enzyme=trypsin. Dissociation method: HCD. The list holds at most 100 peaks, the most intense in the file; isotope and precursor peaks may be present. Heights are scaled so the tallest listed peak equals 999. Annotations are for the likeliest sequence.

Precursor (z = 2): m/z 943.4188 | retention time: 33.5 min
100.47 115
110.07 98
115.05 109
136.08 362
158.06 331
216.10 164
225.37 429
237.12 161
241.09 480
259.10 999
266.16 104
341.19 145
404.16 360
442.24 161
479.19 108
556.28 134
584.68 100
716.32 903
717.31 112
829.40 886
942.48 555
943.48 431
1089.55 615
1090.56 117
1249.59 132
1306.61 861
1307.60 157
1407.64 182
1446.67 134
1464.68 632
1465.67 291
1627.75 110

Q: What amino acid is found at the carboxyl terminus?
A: K, lysine.

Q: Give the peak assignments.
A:
mz,ion
341.19,y3
442.24,y4
556.28,y5
716.32,y6
829.40,y7
1089.55,y9
1249.59,y10
1306.61,y11
1407.64,y12
1464.68,y13
1627.75,y14
158.06,b1
259.10,b2
479.19,b4
266.16,y2-H2O
1446.67,y13-H2O
241.09,b2-H2O
404.16,b3-H2O
216.10,internal NT
110.07,imm(H)
136.08,imm(Y)
1307.60,y11+i

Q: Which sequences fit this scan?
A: [Carbamyl]-NTYGTGC[Carbamidomethyl]FLLC[Carbamidomethyl]NTGHK
Estimated probability: 0.90

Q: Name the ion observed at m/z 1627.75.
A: m/z 1627.75, ion y14, the last 14 residues (YGTGCFLLCNTGHK), charge 1+.

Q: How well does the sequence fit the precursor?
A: Since the calculated m/z is 943.4196, the error works out to -0.9 ppm.